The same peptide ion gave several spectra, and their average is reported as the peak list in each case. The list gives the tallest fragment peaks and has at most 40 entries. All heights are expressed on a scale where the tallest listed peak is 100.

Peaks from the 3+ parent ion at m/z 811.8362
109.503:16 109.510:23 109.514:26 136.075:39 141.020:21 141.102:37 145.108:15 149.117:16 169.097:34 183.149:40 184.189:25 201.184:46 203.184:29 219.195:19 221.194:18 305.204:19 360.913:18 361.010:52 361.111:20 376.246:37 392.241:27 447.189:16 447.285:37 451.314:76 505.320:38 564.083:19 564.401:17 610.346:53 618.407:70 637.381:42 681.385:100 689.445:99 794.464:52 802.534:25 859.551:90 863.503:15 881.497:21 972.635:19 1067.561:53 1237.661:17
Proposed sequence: [+304.2054]-SLLALGLPIPAYDQLLK[+304.2054], very high
PTMs: an iTRAQ 8-plex tag on the N-terminus and an iTRAQ 8-plex tag on K17; From protein: Glycine--tRNA ligase, chloroplastic/mitochondrial 2 (EDD1, Q8L785); Position in protein: 292-308; Species: Arabidopsis thaliana; Residues the ladder does not order: P8-L15
Peaks accounted for:
136.075  imm. Y
392.241  b1
447.189  int(PAYD)
451.314  y1
505.320  b2
564.401  y2
618.407  b3
689.445  b4
802.534  b5
859.551  b6
972.635  b7

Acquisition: Sample species: Arabidopsis thaliana. Peptide fragmentation: HCD.